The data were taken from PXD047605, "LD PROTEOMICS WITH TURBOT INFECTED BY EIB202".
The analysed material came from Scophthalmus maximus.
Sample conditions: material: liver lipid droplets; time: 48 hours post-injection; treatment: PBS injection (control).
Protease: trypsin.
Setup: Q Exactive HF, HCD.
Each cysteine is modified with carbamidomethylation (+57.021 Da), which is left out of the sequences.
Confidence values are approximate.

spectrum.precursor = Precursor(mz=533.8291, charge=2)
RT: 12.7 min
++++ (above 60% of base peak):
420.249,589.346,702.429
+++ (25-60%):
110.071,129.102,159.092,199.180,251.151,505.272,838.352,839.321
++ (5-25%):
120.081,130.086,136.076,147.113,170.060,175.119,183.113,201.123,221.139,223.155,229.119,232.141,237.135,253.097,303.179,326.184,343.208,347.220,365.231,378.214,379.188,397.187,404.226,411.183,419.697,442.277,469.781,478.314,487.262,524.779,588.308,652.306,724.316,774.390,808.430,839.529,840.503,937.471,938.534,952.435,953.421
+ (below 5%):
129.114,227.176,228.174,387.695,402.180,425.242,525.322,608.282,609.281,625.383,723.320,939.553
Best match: KVHIFVPAR, 0.99
Formula: C51H83N15O10
Calculated monoisotopic mass: 1065.6447 Da
Explained intensity: 40%
Bonds covered: 7 of 8
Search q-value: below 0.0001
Peak labels: 420.249 is y7(2+) | 589.346 is y5 | 702.429 is y6 | 110.071 is Imm-H | 175.119 is y1 | 365.231 is b3 | 442.277 is y4 | 343.208 is y3 | 469.781 is y8(2+) | 478.314 is b4 | 326.184 is y3-NH3 | 347.220 is b3-H2O | 120.081 is Imm-F | 625.383 is b5 | 129.114 is Imm-R | 228.174 is b2 | 525.322 is p-NH3(2+)